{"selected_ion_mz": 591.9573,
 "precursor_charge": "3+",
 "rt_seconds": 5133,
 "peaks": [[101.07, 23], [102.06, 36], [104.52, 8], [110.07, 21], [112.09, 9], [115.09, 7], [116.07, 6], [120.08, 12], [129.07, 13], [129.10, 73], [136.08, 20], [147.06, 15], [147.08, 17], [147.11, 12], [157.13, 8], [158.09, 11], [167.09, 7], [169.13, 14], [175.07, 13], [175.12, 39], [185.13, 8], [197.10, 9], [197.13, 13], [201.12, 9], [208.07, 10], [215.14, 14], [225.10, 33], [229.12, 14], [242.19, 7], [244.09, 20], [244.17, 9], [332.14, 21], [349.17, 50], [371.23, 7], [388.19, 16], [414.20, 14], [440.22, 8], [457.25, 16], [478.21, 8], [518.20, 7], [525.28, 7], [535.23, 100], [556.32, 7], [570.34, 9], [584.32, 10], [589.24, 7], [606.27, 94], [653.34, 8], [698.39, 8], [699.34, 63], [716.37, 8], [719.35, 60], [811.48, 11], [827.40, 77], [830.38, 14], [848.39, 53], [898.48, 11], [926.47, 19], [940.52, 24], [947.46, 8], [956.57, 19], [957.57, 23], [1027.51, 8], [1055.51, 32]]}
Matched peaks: 175.12 -> y1 | 349.17 -> y2 | 478.21 -> y3 | 535.23 -> y4 | 606.27 -> y5 | 719.35 -> y6 | 848.39 -> y7 | 947.46 -> y8 | 175.07 -> b2 | 388.19 -> b4 | 584.32 -> b6 | 699.34 -> b7 | 827.40 -> b8 | 414.20 -> b8++ | 926.47 -> b9 | 1055.51 -> b10 | 158.09 -> y1-NH3 | 332.14 -> y2-NH3 | 518.20 -> y4-NH3 | 589.24 -> y5-NH3 | 830.38 -> y7-H2O | 147.08 -> a2 | 556.32 -> a6 | 898.48 -> a9 | 129.07 -> internal AG | 157.13 -> internal LA-CO | 169.13 -> internal PV-CO | 185.13 -> internal LA | 197.13 -> internal PV | 201.12 -> internal VE-CO | 229.12 -> internal VE | 244.09 -> internal DQ | 101.07 -> imm(Q) | 102.06 -> imm(E) | 112.09 -> imm(R-NH3)
Top candidate: SSGRPVDQVELAGEC[+71.0371]R
Probability correct: 90%
Alternative assignments: none
Calculated mass: 1772.8475 Da; Cleavages seen: 12 of 15; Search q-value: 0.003; Species: Bordetella bronchiseptica; Measured neutral mass: 1772.850 Da; Order not fixed by the main ion series: G3-R4, P5-V6

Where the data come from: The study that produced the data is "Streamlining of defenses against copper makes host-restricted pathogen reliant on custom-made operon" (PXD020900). Organism of origin: Bordetella bronchiseptica. Sample conditions: material: cells; medium: Stainer-Scholte medium. Proteolysis was carried out with trypsin. Instrument used: Q Exactive.